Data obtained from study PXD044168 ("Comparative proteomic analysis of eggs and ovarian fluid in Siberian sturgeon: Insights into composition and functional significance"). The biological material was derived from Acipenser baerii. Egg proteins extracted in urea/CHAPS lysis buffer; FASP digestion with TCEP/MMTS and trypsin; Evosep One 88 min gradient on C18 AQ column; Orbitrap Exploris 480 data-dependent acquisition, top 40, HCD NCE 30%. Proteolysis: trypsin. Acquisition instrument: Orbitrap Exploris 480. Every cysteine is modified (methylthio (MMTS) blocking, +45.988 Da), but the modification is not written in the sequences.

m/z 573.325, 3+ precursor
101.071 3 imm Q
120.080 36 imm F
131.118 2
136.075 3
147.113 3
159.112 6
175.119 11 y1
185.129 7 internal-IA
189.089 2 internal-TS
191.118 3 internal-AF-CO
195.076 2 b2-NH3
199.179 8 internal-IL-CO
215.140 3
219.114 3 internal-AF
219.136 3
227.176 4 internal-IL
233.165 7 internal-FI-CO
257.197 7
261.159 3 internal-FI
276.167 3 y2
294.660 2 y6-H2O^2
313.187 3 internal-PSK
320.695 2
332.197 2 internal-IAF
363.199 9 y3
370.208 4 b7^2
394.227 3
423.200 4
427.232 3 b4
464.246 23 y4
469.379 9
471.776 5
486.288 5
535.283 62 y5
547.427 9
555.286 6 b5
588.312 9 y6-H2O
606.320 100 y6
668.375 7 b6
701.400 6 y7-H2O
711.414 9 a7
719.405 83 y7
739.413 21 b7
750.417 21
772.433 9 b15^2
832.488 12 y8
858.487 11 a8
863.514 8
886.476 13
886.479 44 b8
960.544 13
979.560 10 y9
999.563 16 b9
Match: NPSKQIAFILAATSTR
Estimated confidence: very strong
Competing matches: nothing close
Modified residues: none; Calculated monoisotopic mass: 1716.9523 Da; Explained intensity: 82%; Bonds covered: 12 of 15; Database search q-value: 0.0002; Source protein: Vitellogenin-like (AOXY_G13922, A0AAD8G1Q3); Protein positions: 1418-1433; Residues the ladder does not order: N1-K4